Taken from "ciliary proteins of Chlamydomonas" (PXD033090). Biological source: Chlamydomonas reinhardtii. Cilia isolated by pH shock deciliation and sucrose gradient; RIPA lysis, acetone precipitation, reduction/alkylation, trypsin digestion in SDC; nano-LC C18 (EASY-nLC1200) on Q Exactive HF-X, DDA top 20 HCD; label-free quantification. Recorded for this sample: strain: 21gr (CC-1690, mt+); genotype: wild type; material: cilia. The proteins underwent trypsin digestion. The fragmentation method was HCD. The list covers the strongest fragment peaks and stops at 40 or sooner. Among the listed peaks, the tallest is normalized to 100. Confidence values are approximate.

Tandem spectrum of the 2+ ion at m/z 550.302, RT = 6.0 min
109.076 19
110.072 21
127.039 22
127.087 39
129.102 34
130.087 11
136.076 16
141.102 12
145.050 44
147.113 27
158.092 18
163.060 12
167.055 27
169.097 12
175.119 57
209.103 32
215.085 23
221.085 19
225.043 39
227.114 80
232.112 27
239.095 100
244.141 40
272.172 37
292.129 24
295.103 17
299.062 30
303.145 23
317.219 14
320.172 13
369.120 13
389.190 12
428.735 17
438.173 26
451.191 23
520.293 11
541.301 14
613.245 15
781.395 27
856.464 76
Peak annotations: y1+ +R (175.119), y10+ (856.464), y10++ (428.735), b2+ +SR (244.141), y1-NH3+ (158.092), b2-NH3+ (227.114), precursor-H2O++ (541.301)
Potential peptides:
* SRPASALGAGGR, probability 60%